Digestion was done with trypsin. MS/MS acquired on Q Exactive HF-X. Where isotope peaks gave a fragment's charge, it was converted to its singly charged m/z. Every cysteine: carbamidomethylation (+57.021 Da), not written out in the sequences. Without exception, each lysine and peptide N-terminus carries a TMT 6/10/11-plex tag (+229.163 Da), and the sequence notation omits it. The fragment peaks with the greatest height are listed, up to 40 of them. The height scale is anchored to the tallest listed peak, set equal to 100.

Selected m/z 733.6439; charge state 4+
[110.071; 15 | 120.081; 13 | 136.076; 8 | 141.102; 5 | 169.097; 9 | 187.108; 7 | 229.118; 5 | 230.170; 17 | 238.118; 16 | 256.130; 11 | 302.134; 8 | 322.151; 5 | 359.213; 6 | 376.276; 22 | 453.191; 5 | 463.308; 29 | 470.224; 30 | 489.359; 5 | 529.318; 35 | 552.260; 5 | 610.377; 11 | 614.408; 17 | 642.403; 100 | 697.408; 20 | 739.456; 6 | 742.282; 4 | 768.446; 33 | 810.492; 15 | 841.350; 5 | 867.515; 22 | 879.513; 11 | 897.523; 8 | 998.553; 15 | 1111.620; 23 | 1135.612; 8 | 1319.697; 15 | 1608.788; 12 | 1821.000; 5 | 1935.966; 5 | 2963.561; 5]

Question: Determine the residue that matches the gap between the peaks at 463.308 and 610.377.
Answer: The gap amounts to 147.069; the matching residue is phenylalanine (F) at residue mass 147.068.

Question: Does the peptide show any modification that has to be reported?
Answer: No modifications to list.

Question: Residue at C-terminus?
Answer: Residue: lysine (K).

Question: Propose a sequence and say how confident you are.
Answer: ELGIPASVDLVSSDPSHMVASFSK
Reliability: 99%

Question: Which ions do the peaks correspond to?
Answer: b4 (642.403) | b3 (529.318) | y5 (768.446) | PASVD internal (470.224) | y2 (463.308) | b9 (1111.620) | y6 (867.515) | y1 (376.276) | y4 (697.408) | a4 (614.408) | cleaved tag (230.170) | PAS-H2O internal (238.118) | y7 (998.553) | imm H (110.071) | y10 (1319.697) | b6 (810.492) | imm F (120.081) | y13 (1608.788) | y3 (610.377) | b7-H2O (879.513) | PAS internal (256.130) | PA internal (169.097) | y8 (1135.612) | SVD internal (302.134) | b7 (897.523) | SV internal (187.108) | b1 (359.213) | b5 (739.456) | PSHM internal (453.191) | y16 (1935.966) | PSH internal (322.151) | PA-CO internal (141.102) | DL internal (229.118) | PSHMV internal (552.260)

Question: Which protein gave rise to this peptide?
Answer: Striatin (STRN, O43815), residues 613 to 636.

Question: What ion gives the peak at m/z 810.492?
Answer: The peak at m/z 810.492 belongs to b6, i.e. the first 6 residues (ELGIPA), charge 1+.

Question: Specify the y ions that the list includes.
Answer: y1, y2, y3, y4, y5, y6, y7, y8, y10, y13 and y16.